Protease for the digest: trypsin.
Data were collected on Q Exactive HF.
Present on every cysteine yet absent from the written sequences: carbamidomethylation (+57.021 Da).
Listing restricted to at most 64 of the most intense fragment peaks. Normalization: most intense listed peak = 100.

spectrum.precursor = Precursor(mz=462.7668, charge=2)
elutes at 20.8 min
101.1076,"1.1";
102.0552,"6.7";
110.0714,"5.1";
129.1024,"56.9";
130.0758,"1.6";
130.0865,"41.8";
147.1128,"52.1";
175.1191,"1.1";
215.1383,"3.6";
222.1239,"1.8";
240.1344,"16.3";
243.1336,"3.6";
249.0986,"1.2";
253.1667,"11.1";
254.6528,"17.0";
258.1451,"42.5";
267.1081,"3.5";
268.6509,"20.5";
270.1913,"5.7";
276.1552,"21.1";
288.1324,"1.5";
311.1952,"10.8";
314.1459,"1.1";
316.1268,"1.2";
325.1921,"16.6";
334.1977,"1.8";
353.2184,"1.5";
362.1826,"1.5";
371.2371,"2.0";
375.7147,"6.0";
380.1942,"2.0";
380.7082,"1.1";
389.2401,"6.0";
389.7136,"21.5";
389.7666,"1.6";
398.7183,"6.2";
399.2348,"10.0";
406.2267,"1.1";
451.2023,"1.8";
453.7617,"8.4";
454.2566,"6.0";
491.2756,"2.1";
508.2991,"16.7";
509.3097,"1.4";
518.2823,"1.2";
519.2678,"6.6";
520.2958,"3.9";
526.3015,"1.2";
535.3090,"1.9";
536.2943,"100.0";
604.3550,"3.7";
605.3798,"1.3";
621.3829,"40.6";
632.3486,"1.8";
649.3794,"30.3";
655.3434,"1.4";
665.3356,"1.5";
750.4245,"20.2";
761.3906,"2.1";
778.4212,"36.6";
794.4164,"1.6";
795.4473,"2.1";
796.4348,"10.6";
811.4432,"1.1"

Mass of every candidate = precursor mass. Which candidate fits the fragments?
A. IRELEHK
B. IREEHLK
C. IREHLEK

C, sequence IREHLEK.

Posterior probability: 0.99
Annotated peaks:
b4 536.2943
y1-H2O 129.1024
y1 147.1128
y2-H2O 258.1451
y1-NH3 130.0865
a5 621.3829
b6 778.4212
b5 649.3794
b6++ 389.7136
y2 276.1552
b4++ 268.6509
a6 750.4245
a4 508.2991
b5++ 325.1921
b2-NH3 253.1667
b3 399.2348
precursor-H2O++ 453.7617
E immonium 102.0552
b4-NH3 519.2678
y3 389.2401
precursor-NH3++ 454.2566
b2 270.1913
H immonium 110.0714
internal LE 243.1336
internal LE-CO 215.1383
internal EH 267.1081
b6-NH3 761.3906
internal EHL 380.1942
a3 371.2371
b5-NH3 632.3486
y6-NH3 794.4164
internal EHL-H2O 362.1826
y5 655.3434
b4-H2O 518.2823
y4 526.3015
internal EH-H2O 249.0986
K immonium 101.1076
y6++ 406.2267
b6-H2O++ 380.7082
y6 811.4432